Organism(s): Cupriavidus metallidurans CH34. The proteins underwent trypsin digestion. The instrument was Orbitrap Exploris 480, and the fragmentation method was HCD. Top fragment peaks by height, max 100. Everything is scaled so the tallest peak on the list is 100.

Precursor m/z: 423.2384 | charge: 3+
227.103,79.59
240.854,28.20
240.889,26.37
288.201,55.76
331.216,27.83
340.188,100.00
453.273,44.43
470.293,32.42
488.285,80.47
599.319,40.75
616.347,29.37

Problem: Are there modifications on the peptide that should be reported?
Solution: None to report.

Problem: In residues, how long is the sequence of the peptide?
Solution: It contains 11 residues.

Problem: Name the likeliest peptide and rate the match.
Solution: PEILQAQAEIR, probability 0.99

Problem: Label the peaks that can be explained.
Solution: 227.103 b2+, 288.201 y2+, 340.188 b3+, 453.273 b4+, 488.285 y4+, 599.319 y5-NH3+, 616.347 y5+

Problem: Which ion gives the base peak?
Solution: m/z 340.188 is b3+: the first 3 residues (PEI), charge 1+.

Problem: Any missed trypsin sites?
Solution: None were missed.

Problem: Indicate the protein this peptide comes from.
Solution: Hippurate hydrolase (Benzoylglycine amidohydrolase) (Hippuricase) (hipO, Q1LIJ5), residues 5 to 15.